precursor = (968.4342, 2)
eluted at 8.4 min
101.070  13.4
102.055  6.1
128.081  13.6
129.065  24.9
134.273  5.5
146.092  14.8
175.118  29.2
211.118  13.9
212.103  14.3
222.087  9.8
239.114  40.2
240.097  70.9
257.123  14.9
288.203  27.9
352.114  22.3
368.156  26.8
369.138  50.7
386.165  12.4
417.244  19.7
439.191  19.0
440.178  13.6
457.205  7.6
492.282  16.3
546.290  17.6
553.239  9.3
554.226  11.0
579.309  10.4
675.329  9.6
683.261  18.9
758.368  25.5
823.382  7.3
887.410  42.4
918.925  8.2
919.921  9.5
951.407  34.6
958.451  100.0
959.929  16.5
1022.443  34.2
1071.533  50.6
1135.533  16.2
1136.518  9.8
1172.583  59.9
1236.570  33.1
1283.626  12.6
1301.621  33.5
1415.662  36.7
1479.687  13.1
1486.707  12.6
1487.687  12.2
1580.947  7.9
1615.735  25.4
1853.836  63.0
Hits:
1. QQEANETLAEM(ox)EEELR (prob. 0.99)
Modified residues: oxidation on M11; Molecular formula: C77H126N22O34S; Monoisotopic mass: 1934.8528 Da; Intensity explained: 76%; Backbone bonds with an ion: 12 of 15
Ions assigned:
a1 101.070
imm. E 102.055
y1 175.118
b2-H2O 239.114
b2-NH3 240.097
b2 257.123
y2 288.203
b3-H2O 368.156
b3-NH3 369.138
b3 386.165
y3 417.244
b4-H2O 439.191
b4-NH3 440.178
b4 457.205
y4 546.290
b5-H2O 553.239
b5-NH3 554.226
y5 675.329
b6-NH3 683.261
y6-CH4SO 758.368
y7-CH4SO 887.410
y7 951.407
y8-CH4SO 958.451
precursor-NH3^2 959.929
y8 1022.443
y9-CH4SO 1071.533
y9 1135.533
y10-CH4SO 1172.583
y10 1236.570
y11-CH4SO 1301.621
y12-CH4SO 1415.662
y13-CH4SO 1486.707
y14-CH4SO 1615.735

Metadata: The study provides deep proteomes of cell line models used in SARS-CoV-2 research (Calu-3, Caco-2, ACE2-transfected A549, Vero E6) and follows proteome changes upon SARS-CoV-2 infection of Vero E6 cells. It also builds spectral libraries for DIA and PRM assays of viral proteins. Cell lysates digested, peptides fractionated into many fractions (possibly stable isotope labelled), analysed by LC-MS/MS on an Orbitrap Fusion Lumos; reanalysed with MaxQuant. Experimental condition: material: cells. Cleavage enzyme: trypsin. The instrument in this experiment was Orbitrap Fusion Lumos.